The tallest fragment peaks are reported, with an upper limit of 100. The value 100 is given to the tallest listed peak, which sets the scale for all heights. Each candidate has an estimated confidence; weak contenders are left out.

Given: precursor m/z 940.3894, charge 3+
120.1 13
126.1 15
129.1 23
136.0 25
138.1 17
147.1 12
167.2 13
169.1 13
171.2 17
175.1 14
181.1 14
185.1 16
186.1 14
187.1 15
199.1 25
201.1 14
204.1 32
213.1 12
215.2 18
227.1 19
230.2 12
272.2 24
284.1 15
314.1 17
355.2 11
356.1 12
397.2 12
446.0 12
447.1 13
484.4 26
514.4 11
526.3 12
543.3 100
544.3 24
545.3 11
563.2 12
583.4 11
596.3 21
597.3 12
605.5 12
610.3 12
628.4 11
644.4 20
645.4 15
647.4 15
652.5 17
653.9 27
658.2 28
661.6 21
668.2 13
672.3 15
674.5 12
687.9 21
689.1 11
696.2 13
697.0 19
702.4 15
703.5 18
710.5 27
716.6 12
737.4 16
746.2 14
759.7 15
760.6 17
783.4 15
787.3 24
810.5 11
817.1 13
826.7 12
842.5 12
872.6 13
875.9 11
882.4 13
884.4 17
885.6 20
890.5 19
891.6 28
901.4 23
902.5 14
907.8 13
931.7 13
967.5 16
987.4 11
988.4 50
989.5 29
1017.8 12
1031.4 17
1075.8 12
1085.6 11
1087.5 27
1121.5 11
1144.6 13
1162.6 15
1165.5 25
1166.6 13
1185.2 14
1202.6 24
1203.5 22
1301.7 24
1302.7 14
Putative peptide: YDSDGEKS[Phospho]DDNLVVDVSNEDPSSPR
How sure: toss-up, 55%
Could also be: YDS[Phospho]DGEKSDDNLVVDVSNEDPSSPR [toss-up, 45%]
Protein: Transducin-like enhancer protein 4 (TLE4, Q04727)
Residues: 243-267
Taxon: Homo sapiens
Measured neutral mass: 2818.146 Da
Ions assigned under the best match:
| m/z | ion |
|---|---|
| 175.1 | y1 |
| 272.2 | y2 |
| 526.3 | y5-NH3 |
| 543.3 | y5 |
| 544.3 | y5 M+1 |
| 653.9 | b11 2+ |
| 710.5 | b12 2+ |
| 787.3 | y7 |
| 884.4 | y8-NH3 |
| 901.4 | y8 |
| 902.5 | y8 M+1 |
| 988.4 | y9 |
| 989.5 | y9 M+1 |
| 1087.5 | y10 |
| 1202.6 | y11 |
| 1203.5 | y11 M+1 |
| 1301.7 | y12 |
| 1302.7 | y12 M+1 |

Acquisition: The analysed material came from Homo sapiens. Recorded for this sample: material: fresh frozen brain tissue; clinical group: normal brain. These spectra were measured on Orbitrap Fusion Lumos. Fragments were measured at unit resolution, so match them within 0.5 m/z.